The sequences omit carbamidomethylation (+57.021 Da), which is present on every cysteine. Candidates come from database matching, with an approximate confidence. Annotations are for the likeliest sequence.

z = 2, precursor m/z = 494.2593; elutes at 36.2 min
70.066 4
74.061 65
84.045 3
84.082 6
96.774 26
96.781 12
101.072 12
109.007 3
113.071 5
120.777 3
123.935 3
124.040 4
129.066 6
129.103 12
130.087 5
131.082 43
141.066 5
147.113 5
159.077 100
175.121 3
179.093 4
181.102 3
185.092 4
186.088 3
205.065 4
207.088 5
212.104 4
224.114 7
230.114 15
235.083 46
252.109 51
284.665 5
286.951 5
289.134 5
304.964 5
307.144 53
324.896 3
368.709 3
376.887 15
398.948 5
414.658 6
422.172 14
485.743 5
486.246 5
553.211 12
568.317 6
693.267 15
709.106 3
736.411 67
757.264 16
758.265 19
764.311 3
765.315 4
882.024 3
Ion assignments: y_1 (175.121); y_5 (568.317); y_5++ (284.665); y_7 (736.411); y_7++ (368.709); b_2 (252.109); b_2-NH3 (235.083); a_2 (224.114); parent-NH3++ (485.743); immonium P (70.066); immonium Q-NH3 (84.045); immonium Q (101.072); parent-NH3++ 13C (486.246)
Peptide call: NHPAPQAPR
Est. probability: 0.80
Lower-ranked matches: none of these (prob. 0.20)
Precursor neutral mass: 986.504 Da

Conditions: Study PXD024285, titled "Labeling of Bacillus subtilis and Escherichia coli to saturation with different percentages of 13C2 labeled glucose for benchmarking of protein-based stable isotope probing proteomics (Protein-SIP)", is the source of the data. The study's record names Escherichia coli and Bacillus subtilis subsp. subtilis 6051-HGW. Conditions of this sample: strain: K12; material: cells; medium: M9 minimal medium with glucose; treatment: glucose-2-13C labeling; dose: 0% 13C2 glucose (natural abundance). Digestion: trypsin. MS/MS on Q Exactive Plus, fragmentation by HCD.